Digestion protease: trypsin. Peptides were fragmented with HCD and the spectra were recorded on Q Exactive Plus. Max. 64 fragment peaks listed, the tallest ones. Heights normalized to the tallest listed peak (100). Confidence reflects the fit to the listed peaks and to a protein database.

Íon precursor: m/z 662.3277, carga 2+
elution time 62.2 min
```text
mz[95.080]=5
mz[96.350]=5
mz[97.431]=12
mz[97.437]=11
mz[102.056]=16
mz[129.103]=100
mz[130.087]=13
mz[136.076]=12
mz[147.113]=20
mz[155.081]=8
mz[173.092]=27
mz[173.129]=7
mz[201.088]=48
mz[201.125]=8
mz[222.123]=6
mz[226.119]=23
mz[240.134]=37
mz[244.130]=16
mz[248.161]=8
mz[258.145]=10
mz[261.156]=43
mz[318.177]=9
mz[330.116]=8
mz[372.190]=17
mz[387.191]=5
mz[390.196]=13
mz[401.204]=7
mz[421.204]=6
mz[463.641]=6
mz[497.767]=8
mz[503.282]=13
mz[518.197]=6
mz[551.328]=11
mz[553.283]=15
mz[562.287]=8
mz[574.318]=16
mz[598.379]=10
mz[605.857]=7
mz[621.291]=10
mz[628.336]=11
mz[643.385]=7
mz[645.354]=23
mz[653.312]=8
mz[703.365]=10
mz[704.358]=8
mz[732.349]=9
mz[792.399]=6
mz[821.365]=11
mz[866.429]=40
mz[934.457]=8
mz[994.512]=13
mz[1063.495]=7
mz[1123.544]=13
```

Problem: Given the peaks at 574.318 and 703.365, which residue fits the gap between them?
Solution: The match is glutamate (E): gap 129.047, residue mass 129.043.

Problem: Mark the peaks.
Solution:
mz,ion
147.113,y1 +K
261.156,y2 +N
390.196,y3 +E
503.282,y4 +L
574.318,y5 +A
703.365,y6 +E
866.429,y7 +Y
994.512,y8 +K
497.767,y8++
562.287,y9++ +E
201.088,b2 +AE
621.291,b5 +EKY
821.365,b7 +EA
934.457,b8 +L
1063.495,b9 +E
129.103,y1-H2O
130.087,y1-NH3
244.130,y2-NH3
372.190,y3-H2O
553.283,y9-H2O++
173.092,a2
653.312,parent-H2O++
240.134,internal-EK-H2O
258.145,internal-EK
387.191,internal-EEK
102.056,immonium E
136.076,immonium Y

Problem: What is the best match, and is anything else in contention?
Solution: AEEKYEALENK
Reliability: confident

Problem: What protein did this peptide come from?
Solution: Structural maintenance of chromosomes protein 2 (Smc2, Q8CG48), residues 769 to 779.

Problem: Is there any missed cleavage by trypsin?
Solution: Number missed: 1, directly after K4.